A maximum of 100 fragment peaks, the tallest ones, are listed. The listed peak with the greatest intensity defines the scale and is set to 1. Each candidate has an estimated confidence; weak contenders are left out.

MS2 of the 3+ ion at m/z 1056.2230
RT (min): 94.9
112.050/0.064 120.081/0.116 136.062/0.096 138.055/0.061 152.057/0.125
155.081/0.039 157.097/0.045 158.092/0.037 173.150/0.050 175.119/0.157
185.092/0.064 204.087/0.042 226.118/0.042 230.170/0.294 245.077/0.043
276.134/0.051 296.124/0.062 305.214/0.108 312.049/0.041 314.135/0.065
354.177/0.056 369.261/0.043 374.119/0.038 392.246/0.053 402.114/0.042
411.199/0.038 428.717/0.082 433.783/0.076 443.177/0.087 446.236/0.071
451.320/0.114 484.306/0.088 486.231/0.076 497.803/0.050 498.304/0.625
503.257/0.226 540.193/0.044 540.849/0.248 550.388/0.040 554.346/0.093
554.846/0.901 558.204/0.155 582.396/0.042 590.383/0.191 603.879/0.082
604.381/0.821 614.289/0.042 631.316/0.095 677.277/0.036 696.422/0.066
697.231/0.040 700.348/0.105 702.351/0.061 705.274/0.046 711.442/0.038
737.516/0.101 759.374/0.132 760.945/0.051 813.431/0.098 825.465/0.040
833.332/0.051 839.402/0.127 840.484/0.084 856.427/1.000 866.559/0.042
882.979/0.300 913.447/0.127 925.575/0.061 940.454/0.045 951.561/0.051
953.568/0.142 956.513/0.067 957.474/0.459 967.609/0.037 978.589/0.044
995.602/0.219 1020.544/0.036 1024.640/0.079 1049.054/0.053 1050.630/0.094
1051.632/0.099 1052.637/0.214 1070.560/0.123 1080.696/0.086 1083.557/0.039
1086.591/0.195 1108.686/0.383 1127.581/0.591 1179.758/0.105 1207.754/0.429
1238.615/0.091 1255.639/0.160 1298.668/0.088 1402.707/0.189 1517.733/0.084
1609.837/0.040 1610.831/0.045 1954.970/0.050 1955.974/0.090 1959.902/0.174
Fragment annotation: 175.12 (y1), 446.24 (y4), 503.26 (y5), 631.32 (y6), 702.35 (y7), 759.37 (y8), 856.43 (y9), 428.72 (y9^2), 957.47 (y10), 1070.56 (y11), 1127.58 (y12), 1255.64 (y13), 1402.71 (y14), 1517.73 (y15), 1959.90 (y19), 737.52 (b1), 369.26 (b1^2), 866.56 (b2), 433.78 (b2^2), 995.60 (b3), 498.30 (b3^2), 1108.69 (b4), 554.85 (b4^2), 1207.75 (b5), 604.38 (b5^2), 696.42 (b7^2), 760.95 (b8^2), 825.47 (b9^2), 882.98 (b10^2), 956.51 (b11^2), 1020.54 (b12^2), 1049.05 (b13^2), 158.09 (y1-17), 486.23 (y5-17), 614.29 (y6-17), 839.40 (y9-17), 940.45 (y10-17), 1238.62 (y13-17), 967.61 (a3), 1080.70 (a4), 1179.76 (a5), 155.08 (PG internal), 157.10 (PS-28 internal), 185.09 (PS internal), 226.12 (PGA internal), 245.08 (ED internal), 276.13 (FQ internal), 296.12 (PSE-18 internal), 314.14 (PSE internal), 354.18 (PGAQ internal), 374.12 (EED internal), 411.20 (PGAQG internal), 443.18 (PSEE internal), 558.20 (PSEED internal), 705.27 (PSEEDF internal), 120.08 (F immonium), 305.21 (cleaved tag)
Proposed peptide: [TMTpro]-K[TMTpro]EELVPSEEDFQGITPGAQGPSSR - 99%
Calculated monoisotopic mass: 3165.6439 Da; Precursor mass error: +1.0 ppm; Explained intensity: 72%; Backbone bonds with an ion: 20 of 23; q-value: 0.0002; Source protein: E3 ubiquitin-protein ligase BRE1B (RNF40, O75150); Order not shown by the fragments: P6-S7, P21-S23

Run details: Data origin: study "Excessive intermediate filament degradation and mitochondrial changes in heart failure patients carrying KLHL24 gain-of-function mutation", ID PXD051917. organism=Homo sapiens. enzyme=trypsin. Data were collected with HCD fragmentation on Orbitrap Exploris 480.